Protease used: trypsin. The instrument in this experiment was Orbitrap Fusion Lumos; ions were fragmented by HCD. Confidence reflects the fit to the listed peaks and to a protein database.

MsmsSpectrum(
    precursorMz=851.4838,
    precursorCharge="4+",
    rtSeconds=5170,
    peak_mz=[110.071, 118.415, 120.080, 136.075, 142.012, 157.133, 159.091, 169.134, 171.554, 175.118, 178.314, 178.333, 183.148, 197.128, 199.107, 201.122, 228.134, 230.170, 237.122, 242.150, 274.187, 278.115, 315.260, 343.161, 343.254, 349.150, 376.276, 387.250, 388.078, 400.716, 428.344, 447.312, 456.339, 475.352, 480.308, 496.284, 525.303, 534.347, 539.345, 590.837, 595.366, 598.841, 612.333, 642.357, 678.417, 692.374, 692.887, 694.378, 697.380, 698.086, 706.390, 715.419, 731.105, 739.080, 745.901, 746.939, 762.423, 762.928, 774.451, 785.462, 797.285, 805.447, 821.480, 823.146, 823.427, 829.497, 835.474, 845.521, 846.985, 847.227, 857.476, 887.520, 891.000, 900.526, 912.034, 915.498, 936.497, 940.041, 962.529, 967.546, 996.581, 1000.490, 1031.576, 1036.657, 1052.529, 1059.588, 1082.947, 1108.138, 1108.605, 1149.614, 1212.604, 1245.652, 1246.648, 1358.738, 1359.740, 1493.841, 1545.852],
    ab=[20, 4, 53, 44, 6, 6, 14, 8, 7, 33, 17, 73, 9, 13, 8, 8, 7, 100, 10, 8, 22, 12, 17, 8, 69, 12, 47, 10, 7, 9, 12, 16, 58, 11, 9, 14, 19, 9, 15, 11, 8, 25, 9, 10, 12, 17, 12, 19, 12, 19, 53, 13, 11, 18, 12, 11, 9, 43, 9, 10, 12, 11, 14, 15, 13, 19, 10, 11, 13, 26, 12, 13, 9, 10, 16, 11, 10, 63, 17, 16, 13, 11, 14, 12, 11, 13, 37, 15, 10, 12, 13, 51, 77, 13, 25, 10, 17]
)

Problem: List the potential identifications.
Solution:
  [TMT6plex]-GK[TMT6plex]EFEFSQLPLK[TMT6plex]VEFLEC[Carbamidomethyl]SAK[TMT6plex]: 99%

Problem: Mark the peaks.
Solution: 230.170 whole tag, 940.041 y12++, 706.390 b8++, 120.080 immonium F, 376.276 y1, 762.928 b9++, 847.227 parent-NH3++++, 598.841 b6++, 525.303 b5++, 698.086 b12+++, 694.378 y4, 447.312 y2, 823.146 b15+++, 1031.576 b5-H2O, 846.985 parent-H2O++++, 823.427 y5, 996.581 y13++, 1212.604 y8, 697.380 b8-H2O++, 731.105 b13+++, 387.250 b3++, 642.357 b7++, 936.497 y6, 534.347 y3

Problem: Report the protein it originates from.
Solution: Signal recognition particle receptor subunit beta (SRPRB, Q9Y5M8), residues 229 to 249.